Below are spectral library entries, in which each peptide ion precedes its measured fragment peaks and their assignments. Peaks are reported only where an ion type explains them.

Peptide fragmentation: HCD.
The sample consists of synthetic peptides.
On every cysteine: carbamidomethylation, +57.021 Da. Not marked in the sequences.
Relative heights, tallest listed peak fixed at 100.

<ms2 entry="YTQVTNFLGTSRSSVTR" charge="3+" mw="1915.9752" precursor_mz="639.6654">
<x>120.081 136.076 173.128 175.119 183.113 200.139 201.123 228.134 230.113 237.123 247.107 265.118 329.181 375.166 393.177 475.754 492.243 532.297 551.632 585.312 605.832 633.659 633.994 662.852 704.370 704.858 713.376 753.902 762.910 817.928 818.430 826.940 868.457 868.958 877.464 933.471</x>
<i>7 28 4 6 3 4 3 7 8 23 7 12 4 13 9 13 4 12 2 3 10 12 16 23 3 4 100 3 82 6 15 81 3 4 20 3</i>
<ann>"immonium F" "immonium Y" "int(VT-CO)" "y1" "int(VT-H2O)" "int(QV-CO)" "int(VT)" "int(QV)" "int(TQ)" "a2" "b2-H2O" "b2" "int(TQV)" "b3-H2O" "b3" "y9++" "b4" "y10++" "y15+++" "y16+++" "y11++" "precursor-H2O+++" "precursor-NH3+++" "y12++" "y13-H2O++" "y13-NH3++" "y13++" "y14-H2O++" "y14++" "y15-H2O++" "y15-NH3++" "y15++" "y16-H2O++" "y16-NH3++" "y16++" "y9-NH3"</ann>
</ms2>
Probability correct: 0.99

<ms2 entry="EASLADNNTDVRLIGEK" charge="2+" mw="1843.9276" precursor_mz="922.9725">
<x>102.055 129.103 130.086 147.112 173.092 183.075 258.146 270.108 288.119 333.177 383.192 687.355 715.453 722.875 814.522 858.465 1030.588 1144.633 1258.678 1356.662 1373.712 1427.713 1444.755</x>
<i>8 99 12 59 39 19 27 76 46 73 49 25 33 27 100 26 30 30 63 40 81 26 96</i>
<ann>"a1" "y1-H2O" "y1-NH3" "y1" "a2" "b2-H2O" "y2-H2O" "b3-H2O" "b3" "y3" "b4-H2O" "y12++" "y6" "y13++" "y7" "y16++" "y9" "y10" "y11" "y12-NH3" "y12" "y13-NH3" "y13"</ann>
</ms2>
Probability correct: 0.99